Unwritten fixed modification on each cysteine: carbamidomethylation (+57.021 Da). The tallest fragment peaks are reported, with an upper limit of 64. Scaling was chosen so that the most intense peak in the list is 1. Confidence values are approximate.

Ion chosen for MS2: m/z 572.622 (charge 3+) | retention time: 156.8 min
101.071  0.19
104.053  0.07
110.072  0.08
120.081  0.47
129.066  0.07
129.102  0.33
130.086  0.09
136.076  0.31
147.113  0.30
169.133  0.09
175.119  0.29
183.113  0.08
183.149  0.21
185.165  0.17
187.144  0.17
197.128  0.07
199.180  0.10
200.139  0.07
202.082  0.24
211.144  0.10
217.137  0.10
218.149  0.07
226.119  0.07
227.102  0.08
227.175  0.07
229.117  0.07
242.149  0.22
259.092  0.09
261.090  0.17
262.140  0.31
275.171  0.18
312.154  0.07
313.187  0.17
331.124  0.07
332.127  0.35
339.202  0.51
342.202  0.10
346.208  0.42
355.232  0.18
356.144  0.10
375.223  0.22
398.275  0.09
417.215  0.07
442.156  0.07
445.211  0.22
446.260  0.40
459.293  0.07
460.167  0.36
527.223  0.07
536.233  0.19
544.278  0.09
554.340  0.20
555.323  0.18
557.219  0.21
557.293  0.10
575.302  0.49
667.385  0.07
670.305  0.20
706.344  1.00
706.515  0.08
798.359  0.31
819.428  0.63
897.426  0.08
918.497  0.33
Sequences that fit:
* SNEEPLQVIMDAIEK | 99%
Theoretical neutral mass: 1714.8448 Da | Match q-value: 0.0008 | Measured neutral mass: 1714.844 Da | Residues whose order the peaks leave open: S1-N2, D11-E14
Marked peaks:
101.07  Q immonium
104.05  M immonium
129.10  y1-H2O
130.09  y1-NH3
147.11  y1
202.08  b2
331.12  b3
339.20  internal-PLQ
356.14  internal-EEP
442.16  b4-H2O
460.17  b4
557.22  b5
557.29  y5-H2O
575.30  y5
670.31  b6
706.34  y6
798.36  b7
819.43  y7
897.43  b8
918.50  y8

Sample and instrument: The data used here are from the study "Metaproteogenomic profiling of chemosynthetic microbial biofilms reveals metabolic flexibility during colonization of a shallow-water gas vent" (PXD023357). The sample: organism: microbial mat metagenome (Epsilon- and Gammaproteobacteria); material: filamentous microbial biofilm; setting: shallow-water marine gas vent, about 3 m depth; extract: total protein, Laemmli buffer and urea, in-gel trypsin digest; method: label-free nanoLC-MS/MS, C18, Q Exactive HF, data-dependent acquisition. Digest: trypsin.